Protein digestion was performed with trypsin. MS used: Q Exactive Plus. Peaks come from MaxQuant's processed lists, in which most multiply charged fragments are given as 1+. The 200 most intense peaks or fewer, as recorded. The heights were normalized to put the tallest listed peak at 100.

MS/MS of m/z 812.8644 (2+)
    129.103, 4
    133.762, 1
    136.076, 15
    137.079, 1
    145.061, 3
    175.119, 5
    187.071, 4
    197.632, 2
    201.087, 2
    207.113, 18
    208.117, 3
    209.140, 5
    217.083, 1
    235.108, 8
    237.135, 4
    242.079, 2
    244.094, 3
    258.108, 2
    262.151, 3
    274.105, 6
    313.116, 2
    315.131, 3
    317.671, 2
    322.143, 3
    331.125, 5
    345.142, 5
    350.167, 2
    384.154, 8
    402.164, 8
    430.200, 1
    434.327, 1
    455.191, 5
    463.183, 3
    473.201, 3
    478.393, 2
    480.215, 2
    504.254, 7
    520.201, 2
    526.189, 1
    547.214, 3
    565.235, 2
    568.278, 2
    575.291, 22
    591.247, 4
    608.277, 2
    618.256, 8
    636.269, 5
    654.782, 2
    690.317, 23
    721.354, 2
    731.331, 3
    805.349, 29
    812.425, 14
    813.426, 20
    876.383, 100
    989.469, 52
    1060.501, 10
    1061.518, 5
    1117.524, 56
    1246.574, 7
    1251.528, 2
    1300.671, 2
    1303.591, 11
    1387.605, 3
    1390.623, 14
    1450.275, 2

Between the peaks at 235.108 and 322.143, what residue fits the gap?
Observed 87.035, residue mass 87.032, matched to serine (S).

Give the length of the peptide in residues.
Its length is 17 residues.

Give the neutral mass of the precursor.
It comes to 1623.714 Da, via (m/z − 1.00728) × 2.

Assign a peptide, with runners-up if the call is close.
1) AYSGEGAIADDAGNASR - 0.99

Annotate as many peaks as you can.
136.076,imm. Y
137.079,imm. Y isotope
145.061,internal SG
175.119,y1
187.071,internal GE
207.113,a2
208.117,a2 isotope
235.108,b2
244.094,internal GEG
258.108,internal EGA
262.151,y2
274.105,internal SGE
315.131,internal GEGA
322.143,b3
331.125,internal SGEG
430.200,y4-NH3
504.254,y5
547.214,b6-H2O
575.291,y6
618.256,b7-H2O
636.269,b7
690.317,y7
731.331,b8-H2O
805.349,y8
876.383,y9
989.469,y10
1060.501,y11
1117.524,y12
1246.574,y13
1303.591,y14
1390.623,y15

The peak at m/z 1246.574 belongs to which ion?
The ion at m/z 1246.574 is y13, corresponding to the last 13 residues (EGAIADDAGNASR), charge 1+.

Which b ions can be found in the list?
b2, b3 and b7.

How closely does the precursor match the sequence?
The error is +1.1 ppm relative to the theoretical m/z of 812.8635.